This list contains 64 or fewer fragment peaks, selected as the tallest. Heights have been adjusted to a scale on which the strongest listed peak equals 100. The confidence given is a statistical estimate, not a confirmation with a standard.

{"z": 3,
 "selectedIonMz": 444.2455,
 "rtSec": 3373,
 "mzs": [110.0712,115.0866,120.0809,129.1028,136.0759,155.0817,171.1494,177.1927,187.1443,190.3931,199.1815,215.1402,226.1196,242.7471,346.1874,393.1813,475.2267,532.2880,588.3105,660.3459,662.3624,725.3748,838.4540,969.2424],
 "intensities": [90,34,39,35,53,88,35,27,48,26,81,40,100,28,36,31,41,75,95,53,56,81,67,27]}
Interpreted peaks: 110.0712 immonium H; 155.0817 b2; 226.1196 PQ internal; 346.1874 y3; 475.2267 y4; 532.2880 y9^2+; 588.3105 y5; 725.3748 y6; 838.4540 y7
Call: PGLPQIHLEGNR
Confidence in the match: firm
PTMs: none
Chemical formula: C58H95N19O17
Monoisotopic mass: 1329.7153 Da
Precursor error: -0.5 ppm
Matched intensity: 52%
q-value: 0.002
Protein: Protein sidekick-1 (SDK1, Q7Z5N4)
Protein's organism: Homo sapiens
Observed mass: 1329.715 Da
Cleavage: one end was not made by the enzyme
Order not fixed by the main ion series: P1-G2, P4-Q5, G10-R12

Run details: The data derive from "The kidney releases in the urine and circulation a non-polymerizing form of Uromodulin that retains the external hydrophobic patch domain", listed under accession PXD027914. Sample species: Homo sapiens. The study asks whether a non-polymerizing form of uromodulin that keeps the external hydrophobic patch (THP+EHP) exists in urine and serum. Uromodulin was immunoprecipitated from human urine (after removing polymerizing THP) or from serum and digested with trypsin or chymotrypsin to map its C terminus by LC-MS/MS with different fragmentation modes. The sample: material: urine; method: Orbitrap Exploris 480, FAIMS 3 compensation voltages, 180 min gradient. The enzyme used for digestion was trypsin. Ions fragmented via HCD.